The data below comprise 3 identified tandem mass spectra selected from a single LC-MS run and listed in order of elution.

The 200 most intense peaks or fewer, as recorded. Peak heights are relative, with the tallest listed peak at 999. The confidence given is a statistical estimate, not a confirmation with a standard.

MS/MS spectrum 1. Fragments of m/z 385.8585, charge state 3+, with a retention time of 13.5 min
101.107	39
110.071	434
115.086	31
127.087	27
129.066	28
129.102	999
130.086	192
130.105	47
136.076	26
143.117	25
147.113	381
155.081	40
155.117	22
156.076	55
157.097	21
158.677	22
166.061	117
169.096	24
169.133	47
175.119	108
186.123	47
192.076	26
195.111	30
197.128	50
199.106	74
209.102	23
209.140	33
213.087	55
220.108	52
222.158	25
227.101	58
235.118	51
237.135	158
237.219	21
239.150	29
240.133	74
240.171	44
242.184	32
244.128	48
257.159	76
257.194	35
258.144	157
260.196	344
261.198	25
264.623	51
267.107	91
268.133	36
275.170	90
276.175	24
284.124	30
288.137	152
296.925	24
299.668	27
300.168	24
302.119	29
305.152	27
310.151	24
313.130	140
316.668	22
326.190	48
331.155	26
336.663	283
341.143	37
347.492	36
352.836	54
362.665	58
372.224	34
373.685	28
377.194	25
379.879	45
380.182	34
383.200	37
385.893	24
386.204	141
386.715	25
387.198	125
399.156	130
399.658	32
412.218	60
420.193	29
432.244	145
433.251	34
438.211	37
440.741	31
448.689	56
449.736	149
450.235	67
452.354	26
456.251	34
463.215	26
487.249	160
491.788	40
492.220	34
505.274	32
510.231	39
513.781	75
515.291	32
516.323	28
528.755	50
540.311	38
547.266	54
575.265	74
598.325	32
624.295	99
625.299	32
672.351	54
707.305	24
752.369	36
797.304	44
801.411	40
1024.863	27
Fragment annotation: [(129.102, "y1-H2O"), (110.071, "imm. H"), (147.113, "y1"), (260.196, "y2"), (130.086, "y1-NH3"), (237.135, "b2"), (432.244, "y4"), (362.665, "b6++"), (448.689, "b8++"), (352.836, "y9+++"), (547.266, "y5"), (528.755, "y9++"), (130.105, "y1-H2O M+1"), (101.107, "imm. K"), (510.231, "internal HEKD"), (433.251, "y4 M+1"), (380.182, "prec-NH3+++"), (209.140, "a2"), (242.184, "y2-H2O"), (305.152, "b5++"), (261.198, "y2 M+1")]
Best candidate: VHEKDN[+0.9840]GDIK (very high, 99%)
Elemental formula: C48H78N14O19; Precursor mass error: -2.7 ppm; Order not fixed by the main ion series: E3-D5, G7-D8

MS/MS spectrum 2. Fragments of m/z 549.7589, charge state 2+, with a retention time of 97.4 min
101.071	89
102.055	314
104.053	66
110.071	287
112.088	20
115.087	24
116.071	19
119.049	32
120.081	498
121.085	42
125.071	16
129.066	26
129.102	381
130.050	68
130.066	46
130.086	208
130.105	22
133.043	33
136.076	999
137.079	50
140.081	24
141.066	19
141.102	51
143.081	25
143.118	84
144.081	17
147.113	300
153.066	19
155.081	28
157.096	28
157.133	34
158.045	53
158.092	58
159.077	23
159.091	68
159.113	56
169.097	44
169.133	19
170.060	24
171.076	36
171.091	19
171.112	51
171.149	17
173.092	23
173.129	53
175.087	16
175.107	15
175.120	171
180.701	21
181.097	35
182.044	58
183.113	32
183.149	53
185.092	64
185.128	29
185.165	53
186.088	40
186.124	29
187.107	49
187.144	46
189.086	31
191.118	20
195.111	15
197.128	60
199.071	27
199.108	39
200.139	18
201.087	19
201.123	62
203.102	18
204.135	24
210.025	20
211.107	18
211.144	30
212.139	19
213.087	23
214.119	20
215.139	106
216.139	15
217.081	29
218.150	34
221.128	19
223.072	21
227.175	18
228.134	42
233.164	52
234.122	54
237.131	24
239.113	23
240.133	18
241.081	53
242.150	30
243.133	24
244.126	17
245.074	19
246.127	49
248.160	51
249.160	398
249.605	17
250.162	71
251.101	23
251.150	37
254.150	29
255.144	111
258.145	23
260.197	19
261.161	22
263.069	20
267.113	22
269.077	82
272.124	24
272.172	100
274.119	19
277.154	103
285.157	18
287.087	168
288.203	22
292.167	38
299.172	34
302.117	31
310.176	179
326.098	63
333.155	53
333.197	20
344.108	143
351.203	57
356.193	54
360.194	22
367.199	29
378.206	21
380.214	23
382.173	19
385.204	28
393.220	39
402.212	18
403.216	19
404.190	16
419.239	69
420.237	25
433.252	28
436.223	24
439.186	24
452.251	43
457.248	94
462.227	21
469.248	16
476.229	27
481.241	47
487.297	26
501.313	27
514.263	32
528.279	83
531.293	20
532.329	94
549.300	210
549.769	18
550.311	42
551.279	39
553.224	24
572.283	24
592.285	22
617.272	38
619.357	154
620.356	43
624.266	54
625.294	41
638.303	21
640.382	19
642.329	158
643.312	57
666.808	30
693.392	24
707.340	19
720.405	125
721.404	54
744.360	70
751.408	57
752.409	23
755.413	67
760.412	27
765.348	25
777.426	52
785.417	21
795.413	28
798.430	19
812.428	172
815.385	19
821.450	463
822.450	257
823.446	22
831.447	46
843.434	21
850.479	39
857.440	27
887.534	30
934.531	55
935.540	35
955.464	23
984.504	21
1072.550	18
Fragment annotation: [(136.076, "imm. Y"), (120.081, "imm. F"), (129.102, "y1-H2O"), (102.055, "imm. E"), (147.113, "y1"), (130.086, "y1-NH3"), (310.176, "y2"), (812.428, "y7"), (287.087, "b2"), (642.329, "y5"), (344.108, "b3"), (457.248, "y3"), (528.279, "y4"), (269.077, "b2-H2O"), (130.050, "a1"), (755.413, "y6"), (326.098, "b3-H2O"), (624.266, "b6-H2O"), (356.193, "internal GLNA"), (333.155, "internal NAF"), (158.045, "b1"), (137.079, "imm. Y M+1"), (121.085, "imm. F M+1"), (625.294, "y5-NH3"), (292.167, "y2-H2O"), (299.172, "internal LNA"), (795.413, "y7-NH3"), (439.186, "b4-H2O"), (553.224, "b5-H2O"), (462.227, "y8-H2O++"), (378.206, "y6++"), (382.173, "internal AFY"), (285.157, "internal GLN")]
Best candidate: [+27.9949]-EEGLNAFYK (high, 85%)
Elemental formula: C50H71N11O17; Precursor mass error: +0.3 ppm; Order not fixed by the main ion series: none

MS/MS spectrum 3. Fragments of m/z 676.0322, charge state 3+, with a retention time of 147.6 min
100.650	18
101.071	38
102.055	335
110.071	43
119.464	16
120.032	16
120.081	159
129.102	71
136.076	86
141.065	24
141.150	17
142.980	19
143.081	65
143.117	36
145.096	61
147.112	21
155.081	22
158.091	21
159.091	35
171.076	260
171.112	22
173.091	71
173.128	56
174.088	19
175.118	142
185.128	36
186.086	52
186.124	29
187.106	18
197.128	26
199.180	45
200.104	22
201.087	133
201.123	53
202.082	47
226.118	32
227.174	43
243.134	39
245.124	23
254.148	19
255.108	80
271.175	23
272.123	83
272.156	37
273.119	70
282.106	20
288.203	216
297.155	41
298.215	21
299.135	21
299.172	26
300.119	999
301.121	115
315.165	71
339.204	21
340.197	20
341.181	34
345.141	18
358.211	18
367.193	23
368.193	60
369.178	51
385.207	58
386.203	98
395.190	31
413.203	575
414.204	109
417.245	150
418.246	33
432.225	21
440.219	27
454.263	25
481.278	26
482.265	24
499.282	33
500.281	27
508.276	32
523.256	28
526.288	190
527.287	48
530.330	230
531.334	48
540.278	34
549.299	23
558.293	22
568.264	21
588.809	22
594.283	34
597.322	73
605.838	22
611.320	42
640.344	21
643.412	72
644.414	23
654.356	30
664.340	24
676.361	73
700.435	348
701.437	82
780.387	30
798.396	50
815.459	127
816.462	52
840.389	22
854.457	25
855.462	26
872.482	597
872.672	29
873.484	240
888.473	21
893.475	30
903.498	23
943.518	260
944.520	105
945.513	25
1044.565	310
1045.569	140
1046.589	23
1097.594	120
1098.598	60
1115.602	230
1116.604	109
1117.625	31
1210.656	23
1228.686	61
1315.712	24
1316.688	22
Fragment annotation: [(300.119, "b3"), (872.482, "y8"), (413.203, "b4"), (700.435, "y6"), (102.055, "imm. E"), (1044.565, "y10"), (943.518, "y9"), (171.076, "b2"), (873.484, "y8 M+1"), (530.330, "y4"), (1115.602, "y11"), (288.203, "y2"), (526.288, "b5"), (417.245, "y3"), (175.118, "y1"), (1045.569, "y10 M+1"), (201.087, "internal AE"), (815.459, "y7"), (1097.594, "y11-H2O"), (301.121, "b3 M+1"), (1116.604, "y11 M+1"), (414.204, "b4 M+1"), (944.520, "y9 M+1"), (386.203, "internal IANS"), (272.123, "a3"), (701.437, "y6 M+1"), (255.108, "internal ANS-H2O"), (597.322, "b6"), (643.412, "y5"), (173.091, "internal AT"), (315.165, "internal NSL"), (273.119, "internal ANS"), (143.081, "a2"), (145.096, "internal AT-CO"), (1228.686, "y12"), (1098.598, "y11-H2O M+1"), (385.207, "a4"), (173.128, "internal SL-CO"), (201.123, "internal SL"), (816.462, "y7 M+1"), (186.086, "internal AN"), (798.396, "b8"), (531.334, "y4 M+1"), (527.287, "b5 M+1"), (202.082, "internal NS"), (199.180, "internal LI-CO"), (227.174, "internal LI"), (297.155, "internal NSL-H2O"), (243.134, "internal EL"), (143.117, "internal GL-CO"), (185.128, "internal IA"), (418.246, "y3 M+1"), (508.276, "b5-H2O"), (395.190, "b4-H2O"), (893.475, "b9-H2O"), (780.387, "b8-H2O"), (855.462, "y8-NH3"), (299.172, "internal IAN"), (1315.712, "y13"), (644.414, "y5 M+1"), (271.175, "y2-NH3"), (549.299, "y11-H2O++"), (605.838, "y12-H2O++"), (155.081, "internal AT-H2O"), (171.112, "internal GL"), (158.091, "y1-NH3"), (282.106, "b3-H2O"), (174.088, "internal NS-CO"), (345.141, "internal TAGD")]
Best candidate: [+27.9949]-AAELIANSLATAGDGLIELR (high, 90%)
Elemental formula: C87H148N24O31; Precursor mass error: +0.3 ppm; Order not fixed by the main ion series: A1-A2

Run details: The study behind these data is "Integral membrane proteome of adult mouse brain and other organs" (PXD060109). Taxon: Mus musculus. The proteins underwent trypsin digestion.